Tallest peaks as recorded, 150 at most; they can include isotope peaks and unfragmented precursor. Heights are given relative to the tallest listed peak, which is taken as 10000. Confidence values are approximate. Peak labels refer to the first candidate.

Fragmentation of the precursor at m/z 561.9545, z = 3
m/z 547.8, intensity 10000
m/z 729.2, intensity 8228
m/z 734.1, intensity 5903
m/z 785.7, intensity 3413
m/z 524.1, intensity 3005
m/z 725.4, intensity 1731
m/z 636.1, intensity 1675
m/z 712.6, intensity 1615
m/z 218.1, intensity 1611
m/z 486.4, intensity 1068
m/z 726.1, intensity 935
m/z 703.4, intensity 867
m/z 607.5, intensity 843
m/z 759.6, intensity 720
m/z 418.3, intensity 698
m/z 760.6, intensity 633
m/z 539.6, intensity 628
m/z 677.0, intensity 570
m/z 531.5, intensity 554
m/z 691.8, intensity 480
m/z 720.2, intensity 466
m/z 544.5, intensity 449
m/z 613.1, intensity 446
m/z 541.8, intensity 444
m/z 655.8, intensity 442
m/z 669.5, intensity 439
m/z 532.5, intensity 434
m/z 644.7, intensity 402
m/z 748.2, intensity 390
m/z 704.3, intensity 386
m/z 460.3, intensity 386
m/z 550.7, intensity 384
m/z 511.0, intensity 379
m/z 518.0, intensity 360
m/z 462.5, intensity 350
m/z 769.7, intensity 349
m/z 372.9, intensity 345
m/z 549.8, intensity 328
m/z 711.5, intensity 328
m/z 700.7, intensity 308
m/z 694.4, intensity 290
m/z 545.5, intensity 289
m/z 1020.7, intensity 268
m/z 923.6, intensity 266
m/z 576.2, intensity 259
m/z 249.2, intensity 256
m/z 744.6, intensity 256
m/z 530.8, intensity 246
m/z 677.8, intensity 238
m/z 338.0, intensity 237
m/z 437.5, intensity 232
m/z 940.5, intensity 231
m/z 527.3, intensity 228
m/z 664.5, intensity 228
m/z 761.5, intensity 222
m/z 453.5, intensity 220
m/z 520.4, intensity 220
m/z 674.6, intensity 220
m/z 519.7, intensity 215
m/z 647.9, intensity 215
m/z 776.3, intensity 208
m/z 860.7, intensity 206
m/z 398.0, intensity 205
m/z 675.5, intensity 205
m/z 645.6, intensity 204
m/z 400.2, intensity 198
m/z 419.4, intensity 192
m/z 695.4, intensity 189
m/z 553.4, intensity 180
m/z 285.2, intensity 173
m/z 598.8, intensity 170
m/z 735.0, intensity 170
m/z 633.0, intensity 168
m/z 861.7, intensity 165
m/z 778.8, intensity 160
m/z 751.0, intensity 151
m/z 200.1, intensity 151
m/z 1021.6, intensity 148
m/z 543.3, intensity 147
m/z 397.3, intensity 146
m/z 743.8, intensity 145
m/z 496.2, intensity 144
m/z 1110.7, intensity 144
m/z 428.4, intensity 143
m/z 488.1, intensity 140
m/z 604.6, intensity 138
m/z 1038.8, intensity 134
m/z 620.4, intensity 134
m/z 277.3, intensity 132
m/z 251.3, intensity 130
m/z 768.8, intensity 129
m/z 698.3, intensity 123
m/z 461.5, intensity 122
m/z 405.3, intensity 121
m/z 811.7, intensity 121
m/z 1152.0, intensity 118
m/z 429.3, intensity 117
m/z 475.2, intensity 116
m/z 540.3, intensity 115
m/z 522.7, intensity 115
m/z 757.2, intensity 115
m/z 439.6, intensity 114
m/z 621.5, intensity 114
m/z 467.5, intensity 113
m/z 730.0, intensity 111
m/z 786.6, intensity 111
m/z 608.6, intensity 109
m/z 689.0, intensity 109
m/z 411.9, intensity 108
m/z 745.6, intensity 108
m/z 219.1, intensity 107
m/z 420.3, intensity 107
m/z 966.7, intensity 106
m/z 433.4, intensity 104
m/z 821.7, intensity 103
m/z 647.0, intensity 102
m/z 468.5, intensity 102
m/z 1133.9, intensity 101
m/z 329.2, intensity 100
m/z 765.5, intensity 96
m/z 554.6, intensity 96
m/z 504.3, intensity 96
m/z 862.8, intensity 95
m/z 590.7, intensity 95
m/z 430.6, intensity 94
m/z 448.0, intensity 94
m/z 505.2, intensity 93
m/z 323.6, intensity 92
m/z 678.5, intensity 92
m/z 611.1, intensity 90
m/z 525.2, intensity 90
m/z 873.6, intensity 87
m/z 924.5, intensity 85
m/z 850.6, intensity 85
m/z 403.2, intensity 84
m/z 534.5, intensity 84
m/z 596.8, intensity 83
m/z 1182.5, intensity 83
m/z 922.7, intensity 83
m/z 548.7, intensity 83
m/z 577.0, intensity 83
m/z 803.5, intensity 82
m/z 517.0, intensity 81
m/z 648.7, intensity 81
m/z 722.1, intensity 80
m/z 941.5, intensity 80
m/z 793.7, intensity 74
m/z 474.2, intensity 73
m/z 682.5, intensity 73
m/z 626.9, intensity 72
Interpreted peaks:
- 218.1: y2 +AK
- 460.3: y4 +IE
- 607.5: y5 +F
- 1020.7: y8 +FEH
- 636.1: y10 2+ +HL
- 729.2: y12 2+ +GE
- 486.4: y12 3+
- 785.7: y13 2+ +L
- 524.1: y13 3+
- 664.5: b6
- 940.5: b8 +FE
- 669.5: b11 2+ +HFI
- 734.1: b12 2+ +E
- 608.6: y5 iso1
- 941.5: b8 iso1
- 1021.6: y8 iso1
Likeliest peptide: [Carbamyl]-ALGEHLFEHFIEAK
Confidence in the match: probable
Modified residues: carbamylation on the N-terminus
Chemical formula: C78H114N20O22
Theoretical neutral mass: 1682.8417 Da
Matched intensity: 40%
Bond coverage: 9 of 13
Measured neutral mass: 1682.842 Da
Order not fixed by the main ion series: G3-E4, H5-L6, F7-E8, A13-K14

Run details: Sample: Bacillus subtilis subsp. subtilis str. 168. Protease used: trypsin. The experiment used CID for fragmentation. Fragment tolerance: 0.5 m/z.